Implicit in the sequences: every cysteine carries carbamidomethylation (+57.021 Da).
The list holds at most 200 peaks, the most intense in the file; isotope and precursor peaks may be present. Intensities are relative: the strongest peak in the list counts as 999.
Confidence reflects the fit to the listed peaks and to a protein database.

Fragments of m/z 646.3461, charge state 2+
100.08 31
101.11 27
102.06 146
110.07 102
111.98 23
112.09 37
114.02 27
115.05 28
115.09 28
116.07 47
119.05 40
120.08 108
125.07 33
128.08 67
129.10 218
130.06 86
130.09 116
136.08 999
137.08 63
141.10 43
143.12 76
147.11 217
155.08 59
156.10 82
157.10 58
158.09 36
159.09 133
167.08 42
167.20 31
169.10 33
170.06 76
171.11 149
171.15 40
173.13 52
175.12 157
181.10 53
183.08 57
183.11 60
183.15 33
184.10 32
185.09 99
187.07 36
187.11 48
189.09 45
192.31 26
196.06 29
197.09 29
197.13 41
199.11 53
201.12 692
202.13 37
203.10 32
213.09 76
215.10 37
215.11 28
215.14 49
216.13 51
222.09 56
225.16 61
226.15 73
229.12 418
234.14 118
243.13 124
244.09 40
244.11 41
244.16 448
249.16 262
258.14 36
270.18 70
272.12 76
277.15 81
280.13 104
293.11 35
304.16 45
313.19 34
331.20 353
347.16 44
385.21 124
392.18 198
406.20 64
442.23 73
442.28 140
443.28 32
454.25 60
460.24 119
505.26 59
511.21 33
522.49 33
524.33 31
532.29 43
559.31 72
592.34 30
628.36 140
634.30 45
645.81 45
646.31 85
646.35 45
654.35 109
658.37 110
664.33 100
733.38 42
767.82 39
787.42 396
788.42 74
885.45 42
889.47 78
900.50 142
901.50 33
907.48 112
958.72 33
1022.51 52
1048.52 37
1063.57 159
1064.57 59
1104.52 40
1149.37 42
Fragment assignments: 101.11 [K immonium] | 102.06 [E immonium] | 129.10 [y(1)-H2O] | 130.09 [y(1)-NH3] | 136.08 [Y immonium] | 137.08 [Y immonium iso1] | 147.11 [y(1)] | 157.10 [internal PS-CO] | 167.08 [internal PS-H2O] | 185.09 [internal PS] | 201.12 [a(2)] | 202.13 [a(2) iso1] | 215.14 [internal IE-CO] | 216.13 [y(2)-H2O] | 229.12 [b(2)] | 234.14 [y(2)] | 243.13 [internal IE] | 249.16 [internal IY-CO] | 277.15 [internal IY] | 313.19 [y(3)-H2O] | 331.20 [y(3)] | 385.21 [y(7)-H2O^2] | 392.18 [b(3)] | 406.20 [internal YIE] | 442.23 [y(4)-H2O] | 460.24 [y(4)] | 505.26 [b(4)] | 532.29 [y(9)^2] | 559.31 [y(5)] | 634.30 [b(5)] | 658.37 [y(6)] | 733.38 [b(6)] | 787.42 [y(7)] | 788.42 [y(7) iso1] | 900.50 [y(8)] | 901.50 [y(8) iso1] | 1063.57 [y(9)] | 1064.57 [y(9) iso1]
Match: DIYIEVVEPSK - 90%
Mods: none | Calculated monoisotopic mass: 1290.6707 Da | Precursor mass error: +5.3 ppm | Matched intensity: 56% | Backbone bonds with an ion: 9 of 10 | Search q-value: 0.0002 | Observed mass: 1290.678 Da

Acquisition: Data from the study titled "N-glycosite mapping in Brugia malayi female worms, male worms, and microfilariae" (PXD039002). The sample is from Brugia malayi. Experimental condition: material: whole worms; time: adult male; treatment: PNGase F deglycosylation in 18O water; extract: total tryptic peptides (no enrichment). Protein digestion was performed with trypsin. Data acquired on Q Exactive.